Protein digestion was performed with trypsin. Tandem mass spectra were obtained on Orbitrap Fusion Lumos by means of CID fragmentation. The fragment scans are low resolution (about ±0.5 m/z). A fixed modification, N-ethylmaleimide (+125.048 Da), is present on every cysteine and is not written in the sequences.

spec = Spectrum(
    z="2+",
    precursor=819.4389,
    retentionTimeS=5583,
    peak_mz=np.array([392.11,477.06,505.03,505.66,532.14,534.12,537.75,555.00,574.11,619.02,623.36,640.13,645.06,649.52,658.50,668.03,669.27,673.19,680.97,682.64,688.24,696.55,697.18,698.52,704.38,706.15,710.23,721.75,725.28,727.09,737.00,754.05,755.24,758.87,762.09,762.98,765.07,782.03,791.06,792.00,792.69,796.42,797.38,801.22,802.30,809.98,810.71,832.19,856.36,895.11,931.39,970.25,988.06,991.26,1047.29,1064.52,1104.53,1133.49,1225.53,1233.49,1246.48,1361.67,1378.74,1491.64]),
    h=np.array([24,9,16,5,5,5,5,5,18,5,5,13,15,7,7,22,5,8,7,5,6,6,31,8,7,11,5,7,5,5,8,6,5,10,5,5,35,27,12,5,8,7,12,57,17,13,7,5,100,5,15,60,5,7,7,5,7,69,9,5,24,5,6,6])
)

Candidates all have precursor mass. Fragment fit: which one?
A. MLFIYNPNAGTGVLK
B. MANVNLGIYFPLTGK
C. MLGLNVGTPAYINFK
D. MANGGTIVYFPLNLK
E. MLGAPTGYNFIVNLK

A - MLFIYNPNAGTGVLK.

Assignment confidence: very high
Peak identities: 392.11 = b3 | 477.06 = a4 | 505.03 = b4 | 574.11 = y6 | 640.13 = a5 | 645.06 = y7 | 668.03 = b5 | 697.18 = y13++ | 765.07 = b6-NH3 | 782.03 = b6 | 809.98 = precursor-H2O++ | 856.36 = y9 | 970.25 = y10 | 1047.29 = b9-NH3 | 1133.49 = y11 | 1246.48 = y12 | 1491.64 = b14